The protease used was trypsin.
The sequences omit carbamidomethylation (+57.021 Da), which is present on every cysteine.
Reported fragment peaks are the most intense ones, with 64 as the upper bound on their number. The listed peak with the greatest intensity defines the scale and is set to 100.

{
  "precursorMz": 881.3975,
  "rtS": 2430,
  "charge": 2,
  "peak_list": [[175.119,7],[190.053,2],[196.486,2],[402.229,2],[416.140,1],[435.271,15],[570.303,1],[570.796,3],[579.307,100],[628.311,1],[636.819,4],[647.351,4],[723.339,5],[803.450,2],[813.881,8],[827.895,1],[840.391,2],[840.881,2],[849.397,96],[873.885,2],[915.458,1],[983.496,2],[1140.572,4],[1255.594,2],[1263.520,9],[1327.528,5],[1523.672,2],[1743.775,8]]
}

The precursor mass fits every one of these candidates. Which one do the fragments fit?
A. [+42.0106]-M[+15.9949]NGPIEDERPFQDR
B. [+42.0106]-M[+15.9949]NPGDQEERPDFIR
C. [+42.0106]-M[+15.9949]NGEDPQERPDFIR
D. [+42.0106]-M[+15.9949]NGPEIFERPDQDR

[+42.0106]-M[+15.9949]NGEDPQERPDFIR, option C.

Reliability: 99%
Ions assigned:
175.119: y1
435.271: y3
647.351: y5
803.450: y6
579.307: y9²⁺
636.819: y10²⁺
190.053: b1
1327.528: b11
915.458: y7-NH3
1140.572: y9-NH3
570.303: y9-H2O²⁺
570.796: y9-NH3²⁺
1255.594: y10-NH3
628.311: y10-NH3²⁺
1263.520: b11-CH4SO
1523.672: b13-CH4SO
849.397: prec-CH4SO²⁺
416.140: int(NGED)
723.339: int(PQERPD)